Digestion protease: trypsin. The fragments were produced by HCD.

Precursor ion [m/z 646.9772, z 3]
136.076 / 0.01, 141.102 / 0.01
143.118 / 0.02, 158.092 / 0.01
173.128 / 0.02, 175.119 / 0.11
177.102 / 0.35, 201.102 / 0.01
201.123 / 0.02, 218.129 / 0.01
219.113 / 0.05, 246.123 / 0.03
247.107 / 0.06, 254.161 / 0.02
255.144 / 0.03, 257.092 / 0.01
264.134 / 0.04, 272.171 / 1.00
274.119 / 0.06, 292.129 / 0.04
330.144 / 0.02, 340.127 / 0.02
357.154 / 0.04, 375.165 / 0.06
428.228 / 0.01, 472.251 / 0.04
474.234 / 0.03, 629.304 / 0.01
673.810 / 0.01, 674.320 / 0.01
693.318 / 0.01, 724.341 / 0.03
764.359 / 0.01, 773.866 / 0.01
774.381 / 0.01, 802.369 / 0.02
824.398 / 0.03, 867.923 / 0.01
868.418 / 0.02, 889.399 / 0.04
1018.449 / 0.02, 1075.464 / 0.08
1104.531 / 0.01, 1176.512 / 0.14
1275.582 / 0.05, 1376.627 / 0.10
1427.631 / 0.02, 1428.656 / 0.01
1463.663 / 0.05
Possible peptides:
1. (+57.02)-FSTVTGESGSADTVRDPR [0.40]
Observed mass: 1937.910 Da
Identified fragments:
158.092  y1-NH3
173.128  internal TV-CO
175.119  y1
177.102  a1
201.123  internal TV
254.161  y2-H2O
255.144  y2-NH3
264.134  a2
272.171  y2
274.119  b2-H2O
292.129  b2
375.165  b3-H2O
472.251  internal DTVR
474.234  b4-H2O
673.810  y13^2
724.341  y14^2
824.398  y16^2
867.923  y17^2
868.418  y17^2 iso1